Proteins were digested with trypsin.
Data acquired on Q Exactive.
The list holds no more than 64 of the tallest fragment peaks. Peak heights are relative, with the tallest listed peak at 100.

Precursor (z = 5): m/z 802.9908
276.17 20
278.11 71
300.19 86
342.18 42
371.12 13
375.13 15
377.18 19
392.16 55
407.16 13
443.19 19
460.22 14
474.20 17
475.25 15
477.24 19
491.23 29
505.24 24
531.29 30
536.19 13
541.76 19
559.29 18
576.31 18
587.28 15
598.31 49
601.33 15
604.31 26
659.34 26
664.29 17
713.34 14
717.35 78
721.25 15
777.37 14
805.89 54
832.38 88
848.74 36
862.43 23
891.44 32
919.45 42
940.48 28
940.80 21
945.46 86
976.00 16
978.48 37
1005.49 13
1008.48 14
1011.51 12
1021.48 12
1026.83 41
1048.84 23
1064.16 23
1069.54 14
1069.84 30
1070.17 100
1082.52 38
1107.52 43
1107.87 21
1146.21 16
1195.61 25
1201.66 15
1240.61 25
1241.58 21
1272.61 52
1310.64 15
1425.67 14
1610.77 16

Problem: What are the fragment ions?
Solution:
* 531.29 = y4
* 717.35 = y6 +GE
* 832.38 = y7 +D
* 945.46 = y8 +L
* 1082.52 = y9 +H
* 541.76 = y9^2
* 1195.61 = y10 +L
* 598.31 = y10^2
* 1310.64 = y11 +D
* 1425.67 = y12 +D
* 713.34 = y12^2
* 777.37 = y13^2 +K
* 1610.77 = y14 +G
* 805.89 = y14^2
* 862.43 = y15^2 +I
* 919.45 = y16^2 +N
* 976.00 = y17^2 +L
* 1011.51 = y18^2 +A
* 1272.61 = y22^2
* 848.74 = y22^3
* 891.44 = y23^3 +K
* 1026.83 = y27^3
* 1069.84 = y28^3 +E
* 1107.52 = y29^3 +I
* 300.19 = b3 +SIV
* 1240.61 = y22-64^2
* 559.29 = b5-18
* 276.17 = int FK
* 278.11 = int YN
* 342.18 = int NNI
* 377.18 = int VYN
* 392.16 = int YNN
* 407.16 = int GSDF
* 491.23 = int VYNN
* 505.24 = int YNNI
* 1070.17 = y28^3 13C

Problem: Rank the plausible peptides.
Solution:
- SIVYNNIEGSDFKPYM(+15.99)DALNIGKDDLHLDGELQDR | very strong, 99%